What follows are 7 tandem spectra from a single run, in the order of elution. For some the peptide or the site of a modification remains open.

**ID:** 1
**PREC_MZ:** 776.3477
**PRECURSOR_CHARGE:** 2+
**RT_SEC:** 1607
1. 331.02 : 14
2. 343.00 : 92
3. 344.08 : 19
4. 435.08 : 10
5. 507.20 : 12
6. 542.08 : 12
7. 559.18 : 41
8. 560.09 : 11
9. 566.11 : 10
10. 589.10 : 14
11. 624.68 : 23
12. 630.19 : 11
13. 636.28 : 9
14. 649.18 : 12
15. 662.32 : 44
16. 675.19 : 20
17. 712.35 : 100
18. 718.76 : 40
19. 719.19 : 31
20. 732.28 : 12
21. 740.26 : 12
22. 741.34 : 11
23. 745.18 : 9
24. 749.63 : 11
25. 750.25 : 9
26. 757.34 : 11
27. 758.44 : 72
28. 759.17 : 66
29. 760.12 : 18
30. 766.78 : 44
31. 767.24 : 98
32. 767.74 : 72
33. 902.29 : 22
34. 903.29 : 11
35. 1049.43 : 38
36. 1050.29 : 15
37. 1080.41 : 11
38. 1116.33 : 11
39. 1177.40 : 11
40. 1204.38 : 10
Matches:
- N(+0.98)STAQFEHEATTSK (firm)
Modified residues: deamidation on N1
Formula: C64H98N18O27
Backbone bonds with an ion: 9 of 13
Assigned peaks: 767.24 (precursor-H2O++) | 718.76 (y13++) | 1049.43 (y9) | 624.68 (y11++) | 902.29 (y8) | 675.19 (y12++) | 1050.29 (y9 isotope) | 507.20 (y5) | 903.29 (y8 isotope) | 1116.33 (b10) | 1177.40 (y10) | 636.28 (y6)

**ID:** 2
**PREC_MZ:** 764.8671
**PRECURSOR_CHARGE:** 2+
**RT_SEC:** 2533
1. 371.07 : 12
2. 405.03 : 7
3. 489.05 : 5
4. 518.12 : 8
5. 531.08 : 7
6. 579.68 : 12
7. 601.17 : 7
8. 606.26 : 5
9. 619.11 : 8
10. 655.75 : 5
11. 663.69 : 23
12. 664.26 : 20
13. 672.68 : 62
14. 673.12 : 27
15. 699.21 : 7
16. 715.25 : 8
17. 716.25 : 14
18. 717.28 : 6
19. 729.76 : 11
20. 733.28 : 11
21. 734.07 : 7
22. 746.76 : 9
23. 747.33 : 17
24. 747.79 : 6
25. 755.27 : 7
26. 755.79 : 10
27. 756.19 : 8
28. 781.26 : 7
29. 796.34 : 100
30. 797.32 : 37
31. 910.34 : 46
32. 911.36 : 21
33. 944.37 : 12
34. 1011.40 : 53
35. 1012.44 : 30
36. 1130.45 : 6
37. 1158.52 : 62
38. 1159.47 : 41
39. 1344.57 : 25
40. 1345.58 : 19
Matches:
- AIN(+0.98)AFTNPSTNSYK (good)
- ALN(+0.98)AFTNPSTNSYK (speculative)
Leucine and isoleucine cannot be told apart here.
Modified residues: deamidation on N3
Formula: C67H101N17O24
Backbone bonds with an ion: 7 of 13
Assigned peaks for the first candidate: 796.34 (y7) | 1158.52 (y10) | 672.68 (y12++) | 1011.40 (y9) | 910.34 (y8) | 1159.47 (y10 isotope) | 797.32 (y7 isotope) | 1012.44 (y9 isotope) | 1344.57 (y12) | 663.69 (y12-H2O++) | 911.36 (y8 isotope) | 1345.58 (y12 isotope) | 716.25 (b7-NH3) | 579.68 (y10++) | 371.07 (b4) | 733.28 (b7) | 729.76 (y13++) | 755.79 (precursor-H2O++) | 619.11 (b6) | 715.25 (b7-H2O) | 518.12 (b5) | 699.21 (y6) | 601.17 (b6-H2O) | 717.28 (b7-NH3 isotope) | 606.26 (y11-H2O++)

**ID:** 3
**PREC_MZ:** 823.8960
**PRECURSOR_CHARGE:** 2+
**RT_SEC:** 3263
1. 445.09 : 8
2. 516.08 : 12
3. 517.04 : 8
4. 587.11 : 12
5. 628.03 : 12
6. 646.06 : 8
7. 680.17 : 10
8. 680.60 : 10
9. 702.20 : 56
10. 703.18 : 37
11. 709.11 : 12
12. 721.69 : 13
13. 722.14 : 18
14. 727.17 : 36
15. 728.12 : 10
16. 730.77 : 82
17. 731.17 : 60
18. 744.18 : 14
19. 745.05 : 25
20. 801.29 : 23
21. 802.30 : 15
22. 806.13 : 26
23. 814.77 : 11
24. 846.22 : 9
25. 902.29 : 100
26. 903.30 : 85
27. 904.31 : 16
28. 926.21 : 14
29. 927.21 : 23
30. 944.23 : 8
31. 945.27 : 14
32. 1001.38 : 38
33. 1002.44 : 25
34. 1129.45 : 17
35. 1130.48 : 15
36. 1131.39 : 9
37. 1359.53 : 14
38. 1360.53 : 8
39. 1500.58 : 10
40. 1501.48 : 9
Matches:
- DATN(+0.98)DQVTVDAANAIK (tentative)
- DATNDQ(+0.98)VTVDAANAIK (tentative)
Localization is not certain.
Assigned peaks for the first candidate: 902.29 (y9) | 730.77 (y14++) | 702.20 (y7) | 1001.38 (y10) | 727.17 (b7-H2O) | 745.05 (b7) | 1002.44 (y10 isotope) | 927.21 (b9-H2O) | 801.29 (y8) | 1129.45 (y11) | 1130.48 (y11 isotope) | 802.30 (y8 isotope) | 1359.53 (y13) | 945.27 (b9) | 721.69 (y14-H2O++) | 587.11 (y6) | 628.03 (b6-H2O) | 516.08 (y5) | 814.77 (precursor-H2O++) | 1500.58 (b15) | 680.17 (y13++) | 1501.48 (b15 isotope) | 846.22 (b8) | 1360.53 (y13 isotope) | 646.06 (b6) | 445.09 (y4)

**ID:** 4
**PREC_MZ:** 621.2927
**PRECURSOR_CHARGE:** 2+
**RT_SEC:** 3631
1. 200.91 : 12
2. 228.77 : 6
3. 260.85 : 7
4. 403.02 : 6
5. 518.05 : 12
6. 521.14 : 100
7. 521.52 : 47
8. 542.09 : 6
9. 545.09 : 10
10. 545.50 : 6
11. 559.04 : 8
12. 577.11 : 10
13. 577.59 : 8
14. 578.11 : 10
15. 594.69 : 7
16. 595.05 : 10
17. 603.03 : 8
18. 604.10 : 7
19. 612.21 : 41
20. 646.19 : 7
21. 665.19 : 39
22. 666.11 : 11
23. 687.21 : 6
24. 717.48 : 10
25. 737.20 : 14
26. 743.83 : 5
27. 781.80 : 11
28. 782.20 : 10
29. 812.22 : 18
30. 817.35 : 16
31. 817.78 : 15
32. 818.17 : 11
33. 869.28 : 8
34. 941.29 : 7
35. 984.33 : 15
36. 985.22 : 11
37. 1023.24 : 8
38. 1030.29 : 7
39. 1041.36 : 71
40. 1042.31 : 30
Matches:
- SLGN(+0.98)GFFDAANK (firm)
Modified residues: deamidation on N4
Formula: C55H80N14O19
Backbone bonds with an ion: 8 of 11
Assigned peaks: 521.14 (y10++) | 1041.36 (y10) | 612.21 (precursor-H2O++) | 665.19 (y6) | 1042.31 (y10 isotope) | 812.22 (y7) | 984.33 (y9) | 200.91 (b2) | 518.05 (y5) | 985.22 (y9 isotope) | 666.11 (y6 isotope) | 578.11 (y11++) | 577.11 (b6) | 559.04 (b6-H2O) | 1023.24 (y10-H2O) | 869.28 (y8) | 403.02 (y4)

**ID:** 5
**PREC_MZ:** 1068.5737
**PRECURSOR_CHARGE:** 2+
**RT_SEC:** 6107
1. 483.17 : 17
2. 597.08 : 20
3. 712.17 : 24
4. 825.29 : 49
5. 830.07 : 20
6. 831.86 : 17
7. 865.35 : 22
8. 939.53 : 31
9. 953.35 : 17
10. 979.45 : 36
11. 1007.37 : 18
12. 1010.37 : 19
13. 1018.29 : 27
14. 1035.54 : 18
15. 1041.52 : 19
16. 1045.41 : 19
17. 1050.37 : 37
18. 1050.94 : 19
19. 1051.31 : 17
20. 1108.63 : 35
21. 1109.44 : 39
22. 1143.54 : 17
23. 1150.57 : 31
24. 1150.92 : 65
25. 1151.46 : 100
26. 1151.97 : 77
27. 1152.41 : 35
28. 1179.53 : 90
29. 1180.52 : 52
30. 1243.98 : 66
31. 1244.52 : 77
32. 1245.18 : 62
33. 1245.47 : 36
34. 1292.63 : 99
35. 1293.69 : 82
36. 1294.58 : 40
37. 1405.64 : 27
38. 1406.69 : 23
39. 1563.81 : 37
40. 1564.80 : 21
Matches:
- NLDEVGTIIAEDGVILAAGHK selected as M+1 (good)
Modified residues: none
Formula: C93H155N25O32
Backbone bonds with an ion: 4 of 20
Assigned peaks: 1180.52 (y12) | 825.29 (b8-NH3) | 1109.44 (y11) | 712.17 (b7-NH3) | 865.35 (y9) | 483.17 (y5)

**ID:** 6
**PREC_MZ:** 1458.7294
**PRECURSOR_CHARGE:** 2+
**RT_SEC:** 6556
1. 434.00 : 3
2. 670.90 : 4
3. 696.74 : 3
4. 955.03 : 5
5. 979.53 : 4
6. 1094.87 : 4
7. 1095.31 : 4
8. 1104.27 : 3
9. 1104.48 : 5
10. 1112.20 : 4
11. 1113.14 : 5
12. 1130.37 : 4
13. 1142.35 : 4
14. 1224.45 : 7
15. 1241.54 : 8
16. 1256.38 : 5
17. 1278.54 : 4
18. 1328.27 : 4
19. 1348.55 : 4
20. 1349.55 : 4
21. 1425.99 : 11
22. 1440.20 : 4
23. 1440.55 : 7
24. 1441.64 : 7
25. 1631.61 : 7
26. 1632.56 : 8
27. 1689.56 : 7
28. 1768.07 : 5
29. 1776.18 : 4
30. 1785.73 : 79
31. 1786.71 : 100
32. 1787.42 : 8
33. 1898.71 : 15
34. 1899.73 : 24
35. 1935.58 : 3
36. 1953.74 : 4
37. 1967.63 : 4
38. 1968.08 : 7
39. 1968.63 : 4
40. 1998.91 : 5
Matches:
- MAGTGVTVNSVLPGPTLSEGVESMLANER (tentative)
- MAGTGVTVNSVLPGPTLSEGVEAMLAEER selected as M+1 (speculative)
More than one sequence is compatible with the scan.
Assigned peaks for the first candidate: 1786.71 (y17) | 1899.73 (y18) | 1632.56 (y15) | 1241.54 (y24-H2O++ or y24-NH3++) | 1689.56 (y16) | 1998.91 (y19) | 1278.54 (y25++) | 1967.63 (b21) | 1130.37 (b12) | 1112.20 (b12-H2O) | 1348.55 (y27-H2O++)

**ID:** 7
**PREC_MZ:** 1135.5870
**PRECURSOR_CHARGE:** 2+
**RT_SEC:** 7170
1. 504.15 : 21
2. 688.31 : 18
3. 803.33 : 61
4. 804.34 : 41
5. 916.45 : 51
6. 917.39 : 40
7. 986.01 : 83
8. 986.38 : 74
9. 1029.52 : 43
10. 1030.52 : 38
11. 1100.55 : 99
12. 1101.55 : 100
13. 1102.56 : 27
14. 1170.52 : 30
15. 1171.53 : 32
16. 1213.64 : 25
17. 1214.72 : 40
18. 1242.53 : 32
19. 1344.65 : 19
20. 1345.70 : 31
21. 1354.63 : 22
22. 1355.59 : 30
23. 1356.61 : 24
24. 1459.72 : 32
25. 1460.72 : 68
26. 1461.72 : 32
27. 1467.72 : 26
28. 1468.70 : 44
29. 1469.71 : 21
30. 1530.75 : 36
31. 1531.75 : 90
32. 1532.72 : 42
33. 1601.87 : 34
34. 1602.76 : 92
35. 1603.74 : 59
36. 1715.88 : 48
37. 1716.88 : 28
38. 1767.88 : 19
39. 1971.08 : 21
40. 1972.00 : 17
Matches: unknown

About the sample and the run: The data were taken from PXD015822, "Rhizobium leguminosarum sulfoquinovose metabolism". Source species: Rhizobium cf. leguminosarum. Experimental condition: material: whole cell lysate; treatment: sulfoquinovose. The peptides result from digestion with trypsin. MS2 spectra: CID, acquired on LTQ Orbitrap Elite. Fragment m/z values are accurate only to about 0.5.